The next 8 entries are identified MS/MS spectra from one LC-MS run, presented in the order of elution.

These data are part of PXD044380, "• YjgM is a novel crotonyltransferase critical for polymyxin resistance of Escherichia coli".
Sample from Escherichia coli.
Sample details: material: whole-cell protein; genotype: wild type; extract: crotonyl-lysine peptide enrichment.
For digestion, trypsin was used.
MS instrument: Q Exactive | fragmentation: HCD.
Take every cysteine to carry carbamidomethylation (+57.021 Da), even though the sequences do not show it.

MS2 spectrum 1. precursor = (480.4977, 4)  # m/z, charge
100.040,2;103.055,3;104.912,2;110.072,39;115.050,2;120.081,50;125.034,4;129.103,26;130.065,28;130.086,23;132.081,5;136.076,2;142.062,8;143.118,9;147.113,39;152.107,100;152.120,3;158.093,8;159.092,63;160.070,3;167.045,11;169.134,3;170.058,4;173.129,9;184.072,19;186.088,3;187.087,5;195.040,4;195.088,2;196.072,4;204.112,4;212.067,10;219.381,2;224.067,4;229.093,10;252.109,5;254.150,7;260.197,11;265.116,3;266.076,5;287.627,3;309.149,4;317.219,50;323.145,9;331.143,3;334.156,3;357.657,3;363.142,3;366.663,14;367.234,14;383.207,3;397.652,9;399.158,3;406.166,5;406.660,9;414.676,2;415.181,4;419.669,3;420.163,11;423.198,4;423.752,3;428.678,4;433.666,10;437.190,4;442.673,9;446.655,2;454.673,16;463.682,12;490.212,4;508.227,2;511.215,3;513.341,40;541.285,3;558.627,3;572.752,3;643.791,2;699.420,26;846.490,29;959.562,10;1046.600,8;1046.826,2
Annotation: 147.11 [y1] | 260.20 [y2] | 317.22 [y3] | 513.34 [y4] | 699.42 [y5] | 846.49 [y6] | 423.75 [y6^2+] | 1046.60 [y8] | 229.09 [b2] | 437.19 [b9^2+] | 129.10 [y1-18] | 130.09 [y1-17] | 212.07 [b2-17] | 428.68 [b9-17^2+] | 115.05 [internal-GG] | 158.09 [internal-NA-28] | 186.09 [internal-NA] | 195.09 [internal-GH] | 252.11 [internal-NH] | 254.15 [internal-K(cr)G] | 323.15 [internal-HAN] | 334.16 [internal-FW] | 367.23 [internal-K(cr)GL] | 383.21 [internal-WK(cr)] | 110.07 [immonium H] | 120.08 [immonium F] | 159.09 [immonium W]
Likeliest peptide: NNAGGHANHSLFWK(cr)GLK [99%]
Bond coverage: 8 of 16 | Observed mass: 1917.962 Da

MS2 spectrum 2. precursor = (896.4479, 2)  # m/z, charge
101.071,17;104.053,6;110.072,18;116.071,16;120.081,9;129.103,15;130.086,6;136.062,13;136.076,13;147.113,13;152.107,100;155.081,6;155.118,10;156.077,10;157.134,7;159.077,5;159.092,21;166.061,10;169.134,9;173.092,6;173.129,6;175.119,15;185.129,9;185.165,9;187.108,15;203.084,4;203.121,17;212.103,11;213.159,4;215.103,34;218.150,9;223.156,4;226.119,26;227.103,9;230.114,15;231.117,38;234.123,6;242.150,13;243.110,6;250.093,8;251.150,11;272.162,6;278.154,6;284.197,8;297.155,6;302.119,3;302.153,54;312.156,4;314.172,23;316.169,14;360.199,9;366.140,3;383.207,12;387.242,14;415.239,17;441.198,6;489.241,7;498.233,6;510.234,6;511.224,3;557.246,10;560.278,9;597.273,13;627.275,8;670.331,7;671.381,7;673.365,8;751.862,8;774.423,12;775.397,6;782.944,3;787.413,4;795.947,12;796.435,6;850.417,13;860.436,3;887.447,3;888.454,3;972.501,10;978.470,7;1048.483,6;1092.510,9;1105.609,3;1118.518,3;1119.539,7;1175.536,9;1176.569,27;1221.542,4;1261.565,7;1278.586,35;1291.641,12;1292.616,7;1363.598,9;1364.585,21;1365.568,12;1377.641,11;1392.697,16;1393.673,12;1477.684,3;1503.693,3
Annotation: 147.11 [y1] | 278.15 [y2] | 510.23 [y4] | 597.27 [y5] | 850.42 [y7] | 978.47 [y9] | 1092.51 [y10] | 1221.54 [y11] | 1278.59 [y12] | 1377.64 [y13] | 231.12 [b2] | 302.15 [b3] | 415.24 [b4] | 129.10 [y1-18] | 130.09 [y1-17] | 775.40 [y6-18] | 1261.57 [y12-17] | 203.12 [a2] | 387.24 [a4] | 887.45 [prec-18^2+] | 243.11 [internal-NGA] | 284.20 [internal-ALV] | 316.17 [internal-MAL] | 104.05 [immonium M]
Likeliest peptide: VMALVGENGAGK(cr)STMMK [99%]
Bond coverage: 12 of 16 | Observed mass: 1790.881 Da

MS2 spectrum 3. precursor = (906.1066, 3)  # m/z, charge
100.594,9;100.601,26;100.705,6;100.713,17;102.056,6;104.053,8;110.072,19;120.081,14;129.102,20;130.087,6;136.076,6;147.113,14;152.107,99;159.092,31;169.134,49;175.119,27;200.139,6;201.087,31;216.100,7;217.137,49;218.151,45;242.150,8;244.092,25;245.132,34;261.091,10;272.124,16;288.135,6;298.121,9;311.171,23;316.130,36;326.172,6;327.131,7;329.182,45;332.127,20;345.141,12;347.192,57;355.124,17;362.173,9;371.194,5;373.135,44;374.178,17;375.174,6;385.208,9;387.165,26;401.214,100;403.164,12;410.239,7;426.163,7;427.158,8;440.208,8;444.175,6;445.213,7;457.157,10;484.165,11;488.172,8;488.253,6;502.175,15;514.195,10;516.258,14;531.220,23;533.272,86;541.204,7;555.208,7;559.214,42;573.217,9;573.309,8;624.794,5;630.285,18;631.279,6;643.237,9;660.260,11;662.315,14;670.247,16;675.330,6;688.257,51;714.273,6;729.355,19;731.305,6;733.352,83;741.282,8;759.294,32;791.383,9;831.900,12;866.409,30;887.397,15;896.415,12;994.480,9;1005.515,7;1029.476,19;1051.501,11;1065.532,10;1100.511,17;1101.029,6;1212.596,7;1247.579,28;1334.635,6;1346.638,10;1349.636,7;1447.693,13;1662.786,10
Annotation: 175.12 [y1] | 401.21 [y3] | 630.29 [y5] | 866.41 [y7] | 1029.48 [y8] | 1100.51 [y9] | 1247.58 [y10] | 1346.64 [y11] | 1447.69 [y12] | 1662.79 [y15] | 831.90 [y15^2+] | 896.42 [y16^2+] | 1051.50 [y18^2+] | 245.13 [b2] | 374.18 [b3] | 445.21 [b4] | 729.36 [b7] | 994.48 [b18^2+] | 1101.03 [b20^2+] | 217.14 [a2] | 242.15 [internal-AAV] | 272.12 [internal-EAA] | 327.13 [internal-NDP] | 329.18 [internal-GATV] | 332.13 [internal-MEA] | 345.14 [internal-ESGA] | 371.19 [internal-EAAV] | 403.16 [internal-MEAA] | 410.24 [internal-VNK(cr)] | 102.06 [immonium E] | 104.05 [immonium M] | 110.07 [immonium H] | 120.08 [immonium F] | 136.08 [immonium Y]
Likeliest peptide: LMEAAVNK(cr)ESGATVFAYHVNDPER [99%]
Bond coverage: 18 of 23 | Observed mass: 2715.298 Da

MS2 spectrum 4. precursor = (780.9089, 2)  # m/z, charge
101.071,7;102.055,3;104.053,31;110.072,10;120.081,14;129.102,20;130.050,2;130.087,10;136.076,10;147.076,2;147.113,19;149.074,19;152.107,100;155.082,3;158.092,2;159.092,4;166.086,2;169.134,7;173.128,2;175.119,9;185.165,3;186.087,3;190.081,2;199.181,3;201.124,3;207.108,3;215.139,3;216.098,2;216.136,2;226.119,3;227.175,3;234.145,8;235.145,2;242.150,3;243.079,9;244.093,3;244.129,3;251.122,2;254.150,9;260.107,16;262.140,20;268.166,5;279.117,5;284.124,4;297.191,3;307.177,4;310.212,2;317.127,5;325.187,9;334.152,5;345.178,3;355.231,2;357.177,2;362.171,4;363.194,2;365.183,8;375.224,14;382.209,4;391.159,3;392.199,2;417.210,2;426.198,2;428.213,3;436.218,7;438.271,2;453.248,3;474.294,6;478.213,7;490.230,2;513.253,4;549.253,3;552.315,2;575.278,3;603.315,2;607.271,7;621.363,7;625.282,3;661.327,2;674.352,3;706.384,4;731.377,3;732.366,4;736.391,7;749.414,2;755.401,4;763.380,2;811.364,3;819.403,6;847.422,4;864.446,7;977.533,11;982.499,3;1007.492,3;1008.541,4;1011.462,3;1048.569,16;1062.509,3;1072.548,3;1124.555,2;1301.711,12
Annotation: 147.11 [y1] | 262.14 [y2] | 375.22 [y3] | 474.29 [y4] | 621.36 [y5] | 736.39 [y6] | 864.45 [y7] | 977.53 [y8] | 1048.57 [y9] | 1301.71 [y11] | 260.11 [b2] | 317.13 [b3] | 513.25 [b4] | 129.10 [y1-18] | 130.09 [y1-17] | 244.13 [y2-18] | 847.42 [y7-17] | 706.38 [y12-18^2+] | 243.08 [b2-17] | 325.19 [internal-GK(cr)A] | 357.18 [internal-LQD] | 362.17 [internal-DFV] | 382.21 [internal-QGK(cr)] | 391.16 [internal-QDF] | 428.21 [internal-ALQD] | 438.27 [internal-GK(cr)AL] | 453.25 [internal-QGK(cr)A] | 490.23 [internal-QDFV] | 101.07 [immonium Q] | 104.05 [immonium M] | 120.08 [immonium F]
Likeliest peptide: MQGK(cr)ALQDFVIDK [99%]
Bond coverage: 11 of 12 | Observed mass: 1559.803 Da

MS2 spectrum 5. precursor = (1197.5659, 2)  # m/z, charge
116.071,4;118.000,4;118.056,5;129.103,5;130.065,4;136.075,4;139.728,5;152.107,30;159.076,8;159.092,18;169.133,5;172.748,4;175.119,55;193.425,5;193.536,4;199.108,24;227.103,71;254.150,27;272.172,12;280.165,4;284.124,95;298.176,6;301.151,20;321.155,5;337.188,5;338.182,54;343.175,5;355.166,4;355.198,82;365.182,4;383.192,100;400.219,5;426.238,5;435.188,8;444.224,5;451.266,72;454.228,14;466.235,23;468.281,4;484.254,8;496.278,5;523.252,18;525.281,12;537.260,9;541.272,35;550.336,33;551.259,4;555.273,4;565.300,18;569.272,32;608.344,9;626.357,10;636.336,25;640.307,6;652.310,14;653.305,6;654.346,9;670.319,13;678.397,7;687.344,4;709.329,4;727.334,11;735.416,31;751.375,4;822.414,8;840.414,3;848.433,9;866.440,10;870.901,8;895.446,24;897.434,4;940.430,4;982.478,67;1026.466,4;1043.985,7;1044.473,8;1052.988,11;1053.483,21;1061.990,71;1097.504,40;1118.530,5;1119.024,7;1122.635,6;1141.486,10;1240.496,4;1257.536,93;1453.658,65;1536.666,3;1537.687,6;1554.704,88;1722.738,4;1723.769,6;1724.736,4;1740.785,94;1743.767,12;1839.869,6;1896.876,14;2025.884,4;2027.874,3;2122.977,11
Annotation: 175.12 [y1] | 338.18 [y2] | 451.27 [y3] | 550.34 [y4] | 678.40 [y5] | 735.42 [y6] | 895.45 [y7] | 982.48 [y8] | 1097.50 [y9] | 1257.54 [y10] | 1453.66 [y11] | 727.33 [y11^2+] | 1554.70 [y12] | 1740.79 [y13] | 870.90 [y13^2+] | 1896.88 [y15] | 2122.98 [y17] | 1061.99 [y17^2+] | 1118.53 [y18^2+] | 159.08 [b2] | 555.27 [b6] | 654.35 [b7] | 321.16 [y2-17] | 1537.69 [y12-17] | 1723.77 [y13-17] | 940.43 [y15-17^2+] | 1052.99 [y17-18^2+] | 1053.48 [y17-17^2+] | 254.15 [b3-18] | 636.34 [b7-18] | 822.41 [b8-18] | 640.31 [b11-18^2+] | 199.11 [internal-PE-28] | 227.10 [internal-PE] | 280.17 [internal-TK(cr)-18] | 284.12 [internal-PEG] | 298.18 [internal-TK(cr)] | 343.18 [internal-GVW] | 383.19 [internal-PEGV] | 444.22 [internal-GVWT] | 484.25 [internal-WTK(cr)] | 569.27 [internal-PEGVW] | 670.32 [internal-PEGVWT] | 136.08 [immonium Y] | 159.09 [immonium W] | 1119.02 [y18^2+ isotope]
Likeliest peptide: ASIPEGVWTK(cr)CDSCGQVLYR [99%]
Bond coverage: 17 of 19 | Observed mass: 2393.117 Da

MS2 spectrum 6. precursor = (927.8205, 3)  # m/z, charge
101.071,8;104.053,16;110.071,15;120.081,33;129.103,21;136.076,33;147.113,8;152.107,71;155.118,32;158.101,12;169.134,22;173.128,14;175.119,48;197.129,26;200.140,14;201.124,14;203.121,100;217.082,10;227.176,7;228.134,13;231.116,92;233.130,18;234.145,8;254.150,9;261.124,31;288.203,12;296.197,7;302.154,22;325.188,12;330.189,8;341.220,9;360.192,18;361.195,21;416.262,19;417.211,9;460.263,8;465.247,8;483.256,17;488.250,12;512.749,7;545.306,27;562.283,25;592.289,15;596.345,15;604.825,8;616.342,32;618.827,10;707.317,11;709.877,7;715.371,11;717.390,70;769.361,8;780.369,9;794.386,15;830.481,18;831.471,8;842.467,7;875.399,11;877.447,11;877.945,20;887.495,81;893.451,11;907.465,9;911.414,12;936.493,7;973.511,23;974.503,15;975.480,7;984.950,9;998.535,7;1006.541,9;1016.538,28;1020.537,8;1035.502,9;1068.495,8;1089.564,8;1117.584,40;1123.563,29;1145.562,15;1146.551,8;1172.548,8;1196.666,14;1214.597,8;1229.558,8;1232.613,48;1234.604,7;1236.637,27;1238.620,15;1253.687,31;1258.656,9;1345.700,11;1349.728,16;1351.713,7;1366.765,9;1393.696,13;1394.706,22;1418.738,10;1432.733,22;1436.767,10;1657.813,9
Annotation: 175.12 [y1] | 288.20 [y2] | 416.26 [y3] | 545.31 [y4] | 616.34 [y5] | 717.39 [y6] | 830.48 [y7] | 887.50 [y8] | 1016.54 [y9] | 1117.58 [y10] | 1232.61 [y11] | 1345.70 [y12] | 1432.73 [y13] | 231.12 [b2] | 330.19 [b3] | 769.36 [b8] | 1123.56 [b11] | 562.28 [b11^2+] | 1236.64 [b12] | 618.83 [b12^2+] | 1349.73 [b13] | 1436.77 [b14] | 998.54 [y9-18] | 1214.60 [y11-18] | 1418.74 [b14-18] | 709.88 [b14-18^2+] | 1238.62 [b24-18^2+] | 203.12 [a2] | 173.13 [internal-LS-28] | 201.12 [internal-LS] | 217.08 [internal-DT] | 227.18 [internal-IL] | 254.15 [internal-GK(cr)] | 101.07 [immonium Q] | 104.05 [immonium M] | 110.07 [immonium H]
Likeliest peptide: VMVSGTGHTGK(cr)ILSIDTEGLTAEQIR [99%]
Bond coverage: 18 of 25 | Observed mass: 2780.440 Da

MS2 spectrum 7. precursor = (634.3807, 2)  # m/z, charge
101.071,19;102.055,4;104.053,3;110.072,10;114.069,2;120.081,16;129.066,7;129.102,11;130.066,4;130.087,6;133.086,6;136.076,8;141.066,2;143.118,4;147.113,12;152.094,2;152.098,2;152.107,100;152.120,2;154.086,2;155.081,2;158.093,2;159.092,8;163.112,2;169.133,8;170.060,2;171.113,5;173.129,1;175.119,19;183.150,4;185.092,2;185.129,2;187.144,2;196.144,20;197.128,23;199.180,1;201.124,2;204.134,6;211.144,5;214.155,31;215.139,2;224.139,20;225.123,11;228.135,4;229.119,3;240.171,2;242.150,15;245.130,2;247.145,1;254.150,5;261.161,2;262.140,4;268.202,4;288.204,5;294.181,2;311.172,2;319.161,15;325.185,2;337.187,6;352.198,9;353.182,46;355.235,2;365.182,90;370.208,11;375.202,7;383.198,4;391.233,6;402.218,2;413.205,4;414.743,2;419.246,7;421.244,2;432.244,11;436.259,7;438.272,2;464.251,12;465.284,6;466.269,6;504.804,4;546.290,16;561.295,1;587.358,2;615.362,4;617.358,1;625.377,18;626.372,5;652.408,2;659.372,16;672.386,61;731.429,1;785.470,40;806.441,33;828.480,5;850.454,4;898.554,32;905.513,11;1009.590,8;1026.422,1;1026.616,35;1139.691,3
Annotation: 175.12 [y1] | 288.20 [y2] | 419.25 [y3] | 615.36 [y4] | 672.39 [y5] | 785.47 [y6] | 898.55 [y7] | 1026.62 [y8] | 1139.69 [y9] | 242.15 [b2] | 370.21 [b3] | 158.09 [y1-17] | 402.22 [y3-17] | 1009.59 [y8-17] | 224.14 [b2-18] | 225.12 [b2-17] | 352.20 [b3-18] | 353.18 [b3-17] | 465.28 [b4-18] | 466.27 [b4-17] | 101.07 [a1] | 214.16 [a2] | 625.38 [prec-18^2+] | 143.12 [internal-IG-28] | 171.11 [internal-IG] | 245.13 [internal-ML] | 254.15 [internal-GK(cr)] | 355.24 [internal-LQL] | 104.05 [immonium M]
Likeliest peptide: QLQLIGK(cr)MLR [99%]
Bond coverage: 9 of 9 | Observed mass: 1266.747 Da

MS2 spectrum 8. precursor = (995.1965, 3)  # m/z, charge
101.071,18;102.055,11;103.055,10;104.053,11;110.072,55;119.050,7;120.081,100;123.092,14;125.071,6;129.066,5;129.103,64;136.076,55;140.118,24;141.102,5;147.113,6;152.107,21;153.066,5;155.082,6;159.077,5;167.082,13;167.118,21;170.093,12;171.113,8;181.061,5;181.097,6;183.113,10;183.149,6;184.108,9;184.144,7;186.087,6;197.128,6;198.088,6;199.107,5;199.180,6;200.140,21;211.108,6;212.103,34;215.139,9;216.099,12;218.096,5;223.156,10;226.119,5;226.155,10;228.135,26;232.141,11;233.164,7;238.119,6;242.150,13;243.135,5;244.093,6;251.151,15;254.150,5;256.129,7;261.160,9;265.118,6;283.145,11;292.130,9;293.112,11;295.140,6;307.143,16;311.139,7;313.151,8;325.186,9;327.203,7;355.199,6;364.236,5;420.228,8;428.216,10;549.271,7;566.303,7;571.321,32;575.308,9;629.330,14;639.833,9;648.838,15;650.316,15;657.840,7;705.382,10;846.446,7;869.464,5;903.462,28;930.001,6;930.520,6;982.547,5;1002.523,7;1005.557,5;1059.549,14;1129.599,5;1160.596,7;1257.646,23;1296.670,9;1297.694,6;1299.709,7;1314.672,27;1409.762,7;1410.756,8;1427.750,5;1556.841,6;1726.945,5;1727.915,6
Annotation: 147.11 [y1] | 307.14 [y2] | 420.23 [y3] | 549.27 [y4] | 650.32 [y5] | 846.45 [y6] | 903.46 [y7] | 1002.52 [y8] | 1059.55 [y9] | 1160.60 [y10] | 1257.65 [y11] | 629.33 [y11^2+] | 1314.67 [y12] | 657.84 [y12^2+] | 1427.75 [y13] | 129.07 [b2] | 242.15 [b3] | 428.22 [b5] | 1005.56 [b10] | 575.31 [b12^2+] | 1296.67 [b13] | 648.84 [b13^2+] | 1409.76 [b14] | 705.38 [b14^2+] | 1556.84 [b15] | 1726.95 [b17] | 129.10 [y1-18] | 566.30 [b12-18^2+] | 639.83 [b13-18^2+] | 101.07 [a2] | 238.12 [internal-GPT-18] | 256.13 [internal-GPT] | 292.13 [internal-GSF] | 313.15 [internal-GPTG] | 355.20 [internal-GK(cr)T] | 102.06 [immonium E] | 120.08 [immonium F] | 1410.76 [b14 isotope]
Likeliest peptide: AGLADPNRPIGSFLFLGPTGVGK(cr)TELCK [99%]
Bond coverage: 20 of 27 | Observed mass: 2982.568 Da